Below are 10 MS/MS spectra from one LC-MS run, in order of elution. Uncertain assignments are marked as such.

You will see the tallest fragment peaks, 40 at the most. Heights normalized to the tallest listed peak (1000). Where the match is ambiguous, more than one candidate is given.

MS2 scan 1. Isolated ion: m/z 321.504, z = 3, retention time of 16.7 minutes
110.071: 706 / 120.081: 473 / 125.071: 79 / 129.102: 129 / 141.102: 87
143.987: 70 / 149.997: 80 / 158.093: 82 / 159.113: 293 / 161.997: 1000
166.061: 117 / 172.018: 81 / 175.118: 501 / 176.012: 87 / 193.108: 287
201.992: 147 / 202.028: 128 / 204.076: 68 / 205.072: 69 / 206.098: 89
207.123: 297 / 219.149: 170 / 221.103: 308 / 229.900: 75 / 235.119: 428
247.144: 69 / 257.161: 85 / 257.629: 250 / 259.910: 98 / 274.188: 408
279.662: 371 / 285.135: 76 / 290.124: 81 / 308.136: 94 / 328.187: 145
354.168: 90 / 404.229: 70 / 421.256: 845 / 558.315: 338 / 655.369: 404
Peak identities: y1 at 175.118 | y2 at 274.188 | y3 at 421.256 | y4 at 558.315 | y4^2+ at 279.662 | y5 at 655.369 | y5^2+ at 328.187 | b3 at 308.136 | y1-NH3 at 158.093 | y2-NH3 at 257.161 | y3-NH3 at 404.229 | b3-H2O at 290.124 | int(T(-h2o)H-CO) at 193.108 | int(HP-CO) at 207.123 | int(FV-CO) at 219.149 | int(T(-h2o)H) at 221.103 | int(HP) at 235.119 | int(FV) at 247.144 | int(HF) at 285.135 | imm(H) at 110.071 | imm(F) at 120.081
Match: ST(-h2o)HPHFVR
Certainty: weak, 50%
Other candidates: S(-h2o)THPHFVR (weak, 40%)
The doubt is over which residue is modified.

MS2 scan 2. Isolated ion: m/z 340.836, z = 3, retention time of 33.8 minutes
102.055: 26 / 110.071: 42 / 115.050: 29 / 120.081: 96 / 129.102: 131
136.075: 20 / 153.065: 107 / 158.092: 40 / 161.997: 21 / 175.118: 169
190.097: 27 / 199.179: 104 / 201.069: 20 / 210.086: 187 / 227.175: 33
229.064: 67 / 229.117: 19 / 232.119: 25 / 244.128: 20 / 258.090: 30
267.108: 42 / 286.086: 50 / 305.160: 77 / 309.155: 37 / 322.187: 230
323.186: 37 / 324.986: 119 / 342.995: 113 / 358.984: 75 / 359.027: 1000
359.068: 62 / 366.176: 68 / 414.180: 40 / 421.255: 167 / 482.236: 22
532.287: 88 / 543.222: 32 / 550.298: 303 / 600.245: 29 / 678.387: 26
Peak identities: y1 at 175.118 | y2 at 322.187 | y3 at 421.255 | y4 at 550.298 | y5 at 678.387 | y8^2+ at 482.236 | b2 at 115.050 | b6 at 600.245 | y1-NH3 at 158.092 | y2-NH3 at 305.160 | y4-H2O at 532.287 | int(GN(-nh3)M) at 286.086 | int(GN(-nh3)MK) at 414.180 | imm(E) at 102.055 | imm(F) at 120.081
Match: GGN(-nh3)MKEVFR
Certainty: moderate, 70%

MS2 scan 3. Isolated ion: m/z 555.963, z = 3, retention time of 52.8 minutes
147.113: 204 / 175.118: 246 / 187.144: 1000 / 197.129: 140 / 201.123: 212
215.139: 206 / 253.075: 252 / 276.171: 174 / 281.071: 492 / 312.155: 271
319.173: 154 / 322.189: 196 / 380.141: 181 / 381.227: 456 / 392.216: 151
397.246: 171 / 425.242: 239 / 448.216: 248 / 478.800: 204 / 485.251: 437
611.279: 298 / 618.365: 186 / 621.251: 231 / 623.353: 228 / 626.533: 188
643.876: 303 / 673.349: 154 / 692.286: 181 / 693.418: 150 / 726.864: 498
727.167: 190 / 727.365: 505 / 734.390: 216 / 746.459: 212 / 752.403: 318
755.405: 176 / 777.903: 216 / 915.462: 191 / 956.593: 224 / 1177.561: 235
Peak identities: y1 at 147.113 | y5 at 618.365 | y6 at 746.459 | y8 at 956.593 | y8^2+ at 478.800 | y12^2+ at 643.876 | y13^2+ at 693.418 | b2 at 281.071 | b3 at 380.141 | y2-NH3 at 201.123 | b6-H2O at 621.251 | b7-H2O at 692.286 | a2 at 253.075
Match: C(pyrocam)HVTGTAPIKITWAK
Certainty: weak, 40%

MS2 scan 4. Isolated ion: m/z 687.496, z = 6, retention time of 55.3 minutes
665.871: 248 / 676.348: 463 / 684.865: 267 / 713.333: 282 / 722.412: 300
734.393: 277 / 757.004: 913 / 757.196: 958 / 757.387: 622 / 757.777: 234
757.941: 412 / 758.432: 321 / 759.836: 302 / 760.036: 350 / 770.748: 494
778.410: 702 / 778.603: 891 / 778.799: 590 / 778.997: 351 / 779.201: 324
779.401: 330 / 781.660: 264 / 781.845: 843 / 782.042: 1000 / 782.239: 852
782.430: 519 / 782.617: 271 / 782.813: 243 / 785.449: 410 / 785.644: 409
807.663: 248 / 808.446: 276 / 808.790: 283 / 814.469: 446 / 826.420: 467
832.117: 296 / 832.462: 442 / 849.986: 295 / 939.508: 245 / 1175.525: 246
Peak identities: y10^2+ at 684.865 | y11^2+ at 734.393 | y10-NH3^2+ at 676.348
Match: ESEKENYLSEHC(cam)PPLHIPGSMSEVQELC(cam)K(gg)QLHAK via the M+1 peak
Certainty: very weak, 25%
Other candidates: ESEKENYLSEHC(cam)PPLHIPGSMSEVQELC(cam)KQLHAK(gg) via the M+1 peak (very weak, 10%); ESEK(gg)ENYLSEHC(cam)PPLHIPGSMSEVQELC(cam)KQLHAK via the M+1 peak (very weak, 5%)
The doubt is over which residue is modified.

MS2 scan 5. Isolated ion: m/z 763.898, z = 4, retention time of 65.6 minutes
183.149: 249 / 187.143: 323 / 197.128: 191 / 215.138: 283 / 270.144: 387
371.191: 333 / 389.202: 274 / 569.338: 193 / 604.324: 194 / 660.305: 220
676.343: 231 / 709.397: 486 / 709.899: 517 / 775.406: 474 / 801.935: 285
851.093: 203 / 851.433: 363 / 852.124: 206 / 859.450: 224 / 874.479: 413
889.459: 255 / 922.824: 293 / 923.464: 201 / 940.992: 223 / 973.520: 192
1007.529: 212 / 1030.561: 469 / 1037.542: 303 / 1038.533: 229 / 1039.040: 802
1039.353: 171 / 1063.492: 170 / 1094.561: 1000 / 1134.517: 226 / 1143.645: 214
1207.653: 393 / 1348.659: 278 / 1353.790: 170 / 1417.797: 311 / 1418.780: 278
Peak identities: y5 at 676.343 | y6 at 775.406 | y7 at 874.479 | y8 at 1037.542 | y9 at 1094.561 | y10 at 1207.653 | y10^2+ at 604.324 | y12 at 1417.797 | y12^2+ at 709.397 | y15^2+ at 801.935 | y16^2+ at 859.450 | y17^2+ at 940.992 | y19^2+ at 1039.040 | y23^3+ at 851.093 | b4 at 389.202 | b18^2+ at 923.464 | y9-CH4SO at 1030.561 | y10-CH4SO at 1143.645 | y12-CH4SO at 1353.790 | b3-H2O at 270.144 | b4-H2O at 371.191 | int(IT-CO) at 187.143 | int(PV) at 197.128 | int(IT) at 215.138 | y12^2+ iso1 at 709.899 | y23^3+ iso1 at 851.433
Match: SSITLAW(diox)GKPVYDGGAPIIGYVVEM(ox)RPK
Certainty: very weak, 30%
Other candidates: SSITLAW(diox)GKPVYDGGAPIIGYVVEMRP(ox)K (very weak, 5%)
The doubt is over which residue is modified.

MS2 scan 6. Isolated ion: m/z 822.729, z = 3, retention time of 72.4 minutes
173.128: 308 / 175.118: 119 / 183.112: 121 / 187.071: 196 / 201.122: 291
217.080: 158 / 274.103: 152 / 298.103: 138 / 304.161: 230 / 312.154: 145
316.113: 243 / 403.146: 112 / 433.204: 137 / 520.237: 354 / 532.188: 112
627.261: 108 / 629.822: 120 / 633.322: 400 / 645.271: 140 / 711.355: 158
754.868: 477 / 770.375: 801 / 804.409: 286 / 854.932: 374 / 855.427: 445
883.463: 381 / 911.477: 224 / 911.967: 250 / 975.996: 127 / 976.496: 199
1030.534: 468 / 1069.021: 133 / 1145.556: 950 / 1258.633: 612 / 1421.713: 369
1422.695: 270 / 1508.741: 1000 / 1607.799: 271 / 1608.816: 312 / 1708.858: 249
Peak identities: no ion series assigned
Match: unidentified

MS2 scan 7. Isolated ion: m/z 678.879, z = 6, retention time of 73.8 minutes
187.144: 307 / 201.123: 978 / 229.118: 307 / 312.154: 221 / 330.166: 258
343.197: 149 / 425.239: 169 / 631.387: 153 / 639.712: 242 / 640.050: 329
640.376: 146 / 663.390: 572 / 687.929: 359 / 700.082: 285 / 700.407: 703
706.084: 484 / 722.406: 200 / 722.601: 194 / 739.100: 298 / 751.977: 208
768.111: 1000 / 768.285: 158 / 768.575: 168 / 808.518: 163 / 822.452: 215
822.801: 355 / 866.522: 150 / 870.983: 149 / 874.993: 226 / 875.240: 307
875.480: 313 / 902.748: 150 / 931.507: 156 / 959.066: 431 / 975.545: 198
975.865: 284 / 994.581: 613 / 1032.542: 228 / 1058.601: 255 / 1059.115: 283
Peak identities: y11^2+ at 631.387 | y12^2+ at 687.929 | y13^2+ at 751.977 | y14^2+ at 808.518 | y17^2+ at 959.066 | y17^3+ at 639.712 | y18^2+ at 994.581 | y18^3+ at 663.390 | y19^2+ at 1058.601 | y19^3+ at 706.084 | y20^3+ at 739.100 | y21^3+ at 768.111 | y26^3+ at 975.545 | b2 at 229.118 | b3 at 330.166 | b3-H2O at 312.154 | b4-H2O at 425.239 | a2 at 201.123 | int(TIQ) at 343.197 | y17^3+ iso1 at 640.050
Match: DLTIQPSFKLPFNTYSVQAGEDLKIEIPVIGRPRPK via the M+1 peak
Certainty: strong, 85%
Chemical formula: C187H300N48O53

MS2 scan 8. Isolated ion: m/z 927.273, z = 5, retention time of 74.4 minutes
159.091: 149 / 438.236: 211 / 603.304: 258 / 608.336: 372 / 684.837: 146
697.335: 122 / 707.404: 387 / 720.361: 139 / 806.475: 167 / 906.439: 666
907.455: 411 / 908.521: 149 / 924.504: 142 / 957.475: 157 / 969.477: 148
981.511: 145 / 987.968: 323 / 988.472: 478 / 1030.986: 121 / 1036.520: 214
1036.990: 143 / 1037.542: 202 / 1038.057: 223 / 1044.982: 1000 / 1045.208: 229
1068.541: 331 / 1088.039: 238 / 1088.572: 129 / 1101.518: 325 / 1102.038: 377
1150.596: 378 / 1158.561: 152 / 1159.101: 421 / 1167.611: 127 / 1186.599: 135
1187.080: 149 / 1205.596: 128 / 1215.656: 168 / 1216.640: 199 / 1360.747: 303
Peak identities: no ion series assigned
Match: none found

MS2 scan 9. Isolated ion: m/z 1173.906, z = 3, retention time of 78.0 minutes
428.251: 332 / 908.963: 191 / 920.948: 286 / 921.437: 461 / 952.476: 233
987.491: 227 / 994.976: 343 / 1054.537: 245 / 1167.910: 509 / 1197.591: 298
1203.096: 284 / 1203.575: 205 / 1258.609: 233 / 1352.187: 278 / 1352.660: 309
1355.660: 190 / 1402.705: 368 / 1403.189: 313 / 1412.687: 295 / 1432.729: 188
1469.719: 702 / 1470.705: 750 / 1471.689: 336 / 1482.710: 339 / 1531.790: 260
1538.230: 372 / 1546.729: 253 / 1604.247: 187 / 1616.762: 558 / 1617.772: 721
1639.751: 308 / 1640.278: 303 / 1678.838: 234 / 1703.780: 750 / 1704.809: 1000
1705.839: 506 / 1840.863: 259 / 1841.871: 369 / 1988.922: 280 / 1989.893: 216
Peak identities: no ion series assigned
Match: no reliable match

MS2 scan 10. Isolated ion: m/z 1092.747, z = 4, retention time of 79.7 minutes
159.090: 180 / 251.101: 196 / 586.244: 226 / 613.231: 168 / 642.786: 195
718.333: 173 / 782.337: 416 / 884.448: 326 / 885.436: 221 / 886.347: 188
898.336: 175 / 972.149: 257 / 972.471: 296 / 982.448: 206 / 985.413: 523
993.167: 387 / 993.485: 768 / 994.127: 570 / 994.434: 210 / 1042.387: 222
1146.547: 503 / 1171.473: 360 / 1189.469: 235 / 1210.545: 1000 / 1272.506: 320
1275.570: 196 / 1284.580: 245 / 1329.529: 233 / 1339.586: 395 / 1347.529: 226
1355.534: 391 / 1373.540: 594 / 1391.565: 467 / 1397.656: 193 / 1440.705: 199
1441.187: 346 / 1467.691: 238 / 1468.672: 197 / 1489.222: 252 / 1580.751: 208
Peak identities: y7 at 782.337 | y9 at 982.448 | y11 at 1210.545 | y12 at 1339.586 | y13 at 1467.691 | y14 at 1580.751 | y24^2+ at 1440.705 | y25^2+ at 1489.222 | b6 at 898.336 | b8 at 1042.387 | b9 at 1189.469 | b11 at 1391.565 | y7-CH4SO at 718.333 | y11-CH4SO at 1146.547 | b10-H2O at 1272.506 | b11-H2O at 1373.540 | a2 at 251.101 | int(PPC(cam)EE) at 613.231 | imm(W) at 159.090
Match: DYW(diox)TYHGSFTTPPC(cam)EEC(cam)IVWLLLKEPMTVSSDQM(ox)AK
Certainty: very weak, 35%

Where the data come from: Species sampled: Mus musculus. Experimental condition: material: tibialis anterior muscle (pooled); extract: diGly (K-ε-GG) ubiquitin remnant peptide enrichment. Digestion: trypsin. Instrument used: Orbitrap Fusion Lumos. Fragmentation used: HCD.